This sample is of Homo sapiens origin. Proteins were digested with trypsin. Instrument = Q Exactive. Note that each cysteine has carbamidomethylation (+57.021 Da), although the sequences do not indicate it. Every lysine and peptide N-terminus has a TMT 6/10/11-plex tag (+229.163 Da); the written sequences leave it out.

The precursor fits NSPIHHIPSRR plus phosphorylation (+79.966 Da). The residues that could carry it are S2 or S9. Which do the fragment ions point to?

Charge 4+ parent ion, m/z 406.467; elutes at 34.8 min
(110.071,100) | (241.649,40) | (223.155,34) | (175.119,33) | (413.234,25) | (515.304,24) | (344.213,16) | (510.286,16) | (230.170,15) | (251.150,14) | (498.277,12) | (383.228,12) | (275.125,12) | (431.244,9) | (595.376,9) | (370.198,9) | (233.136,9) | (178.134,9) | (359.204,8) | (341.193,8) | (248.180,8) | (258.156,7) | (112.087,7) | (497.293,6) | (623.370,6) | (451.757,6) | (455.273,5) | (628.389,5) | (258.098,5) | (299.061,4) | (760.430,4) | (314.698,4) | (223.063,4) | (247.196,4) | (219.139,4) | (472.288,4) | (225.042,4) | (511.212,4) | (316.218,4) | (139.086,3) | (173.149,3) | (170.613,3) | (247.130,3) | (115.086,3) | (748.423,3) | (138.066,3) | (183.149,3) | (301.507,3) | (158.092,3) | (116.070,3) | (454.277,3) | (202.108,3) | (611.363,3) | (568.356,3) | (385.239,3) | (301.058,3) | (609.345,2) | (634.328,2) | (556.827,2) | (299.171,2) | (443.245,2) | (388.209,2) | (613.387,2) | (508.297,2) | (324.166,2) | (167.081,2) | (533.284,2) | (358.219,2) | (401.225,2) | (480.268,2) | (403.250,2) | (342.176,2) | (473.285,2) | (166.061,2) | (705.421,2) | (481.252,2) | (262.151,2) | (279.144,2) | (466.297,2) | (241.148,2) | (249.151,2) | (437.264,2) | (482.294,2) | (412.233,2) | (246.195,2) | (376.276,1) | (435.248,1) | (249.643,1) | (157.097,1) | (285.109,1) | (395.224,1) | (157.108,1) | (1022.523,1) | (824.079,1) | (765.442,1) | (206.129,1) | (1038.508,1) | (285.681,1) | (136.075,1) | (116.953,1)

The fragment evidence, y4 2+ at 258.156, y6 2+ at 383.228 and y4 at 515.304, agrees with S2 but not with S9. S2 bears the modification, and the peptide is NS(ph)PIHHIPSRR.

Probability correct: 0.99
What each peak is: 175.119 -> y1; 515.304 -> y4; 258.156 -> y4 2+; 628.389 -> y5; 314.698 -> y5 2+; 765.442 -> y6; 383.228 -> y6 2+; 451.757 -> y7 2+; 301.507 -> y7 3+; 508.297 -> y8 2+; 556.827 -> y9 2+; 344.213 -> b1; 511.212 -> b2; 157.108 -> y1-H2O; 158.092 -> y1-NH3; 401.225 -> y3-NH3; 497.293 -> y4-H2O; 498.277 -> y4-NH3; 249.151 -> y4-H2O 2+; 249.643 -> y4-NH3 2+; 611.363 -> y5-NH3; 748.423 -> y6-NH3; 443.245 -> y7-NH3 2+; 413.234 -> b2-H3PO4; 510.286 -> b3-H3PO4; 623.370 -> b4-H3PO4; 760.430 -> b5-H3PO4; 316.218 -> a1; 223.155 -> internal IH-CO; 247.130 -> internal HH-CO; 251.150 -> internal IH; 275.125 -> internal HH; 341.193 -> internal PSR; 388.209 -> internal IHH; 454.277 -> internal IPSR; 110.071 -> imm. H; 112.087 -> imm. R-NH3; 230.170 -> cleaved tag